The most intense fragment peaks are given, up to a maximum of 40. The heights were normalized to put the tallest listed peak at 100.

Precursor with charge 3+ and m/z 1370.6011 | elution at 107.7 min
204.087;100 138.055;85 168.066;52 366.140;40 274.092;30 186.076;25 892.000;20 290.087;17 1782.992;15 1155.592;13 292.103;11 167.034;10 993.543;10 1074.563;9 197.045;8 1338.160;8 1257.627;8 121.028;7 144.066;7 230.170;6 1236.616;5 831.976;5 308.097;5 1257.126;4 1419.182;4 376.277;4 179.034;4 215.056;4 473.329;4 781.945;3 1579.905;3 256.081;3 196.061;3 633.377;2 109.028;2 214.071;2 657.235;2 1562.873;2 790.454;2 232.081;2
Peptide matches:
  [TMT6plex]-FN[Glycan:HexNAc4Hex5NeuAc1NeuGc2]LTEIQEK[TMT6plex] via the M+2 peak: 0.90
Mods: a TMT 6/10/11-plex tag on the N-terminus, an N-glycan of composition HexNAc4Hex5NeuAc1NeuGc2 on N2 and a TMT 6/10/11-plex tag on K9; Formula: C161[13C]8H273N21[15N]2O92; Theoretical neutral mass: 4106.7600 Da; Bond coverage: 2 of 8; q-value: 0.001; Precursor neutral mass: 4108.781 Da (M+2 peak)
Assignments: 138.055 (oxonium HexNAc fragment), 144.066 (oxonium HexNAc fragment), 168.066 (oxonium HexNAc-2H2O), 186.076 (oxonium HexNAc-H2O), 204.087 (oxonium HexNAc), 230.170 (whole tag), 274.092 (oxonium NeuAc-H2O), 290.087 (oxonium NeuGc-H2O), 292.103 (oxonium NeuAc), 308.097 (oxonium NeuGc), 366.140 (oxonium HexHexNAc), 376.277 (y1), 633.377 (y3), 657.235 (oxonium HexHexNAcNeuAc), 790.454 (Y0²⁺), 892.000 (Y1²⁺), 993.543 (Y2²⁺), 1074.563 (Y3²⁺), 1155.592 (Y4²⁺), 1236.616 (Y5²⁺), 1579.905 (Y0), 1782.992 (Y1)

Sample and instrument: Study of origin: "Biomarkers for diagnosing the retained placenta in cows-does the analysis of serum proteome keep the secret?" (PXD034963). The sample was obtained from Bos taurus. The study asked whether the serum proteome of dairy cows reveals biomarkers of retained placenta. Serum collected 12-24 h after calving from 9 cows with retained placenta and 6 with physiologic puerperium was compared by TMT-labelled LC-MS/MS, with each run holding five samples plus a pooled internal standard. The sample: material: serum; time: 12-24 h after calving; mixed groups: retained placenta and physiologic puerperium samples plus pooled internal standard. Digested with trypsin. The data come from Q Exactive.